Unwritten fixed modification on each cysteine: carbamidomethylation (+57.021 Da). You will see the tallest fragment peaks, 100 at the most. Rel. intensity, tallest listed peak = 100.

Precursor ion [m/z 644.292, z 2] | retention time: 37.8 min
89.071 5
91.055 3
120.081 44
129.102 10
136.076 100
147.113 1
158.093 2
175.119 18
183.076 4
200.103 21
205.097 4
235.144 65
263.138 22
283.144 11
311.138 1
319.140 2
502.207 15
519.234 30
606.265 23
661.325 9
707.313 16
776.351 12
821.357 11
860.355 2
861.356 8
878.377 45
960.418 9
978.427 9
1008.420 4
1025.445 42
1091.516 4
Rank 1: VYFGNTSPSCR, probability 99%
Modifications: only the fixed ones; Explained intensity: 84%; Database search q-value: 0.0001; Measured neutral mass: 1286.569 Da; Order taken from the database: V1-Y2, P8-C10
Fragment annotation: 120.081 = F immonium, 136.076 = Y immonium, 158.093 = y1-NH3, 175.119 = y1, 205.097 = FG internal, 235.144 = a2, 263.138 = b2, 283.144 = YF-CO internal, 311.138 = YF internal, 319.140 = FGN internal, 502.207 = y4-NH3, 519.234 = y4, 606.265 = y5, 707.313 = y6, 821.357 = y7, 861.356 = y8-NH3, 878.377 = y8, 1008.420 = y9-NH3, 1025.445 = y9

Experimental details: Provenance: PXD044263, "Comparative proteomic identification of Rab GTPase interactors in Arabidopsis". Species sampled: Arabidopsis thaliana. Conditions of this sample: strain: Col-0; material: roots; treatment: naphthyl acetic acid; dose: 5 µM; time: 3 days after treatment (17 days growth); medium: 0.3x Murashige and Skoog, 1% sucrose, liquid; extract: anti-GFP co-immunoprecipitation of crosslinked microsomes. Proteins were digested with trypsin. Analysis was carried out on Q Exactive.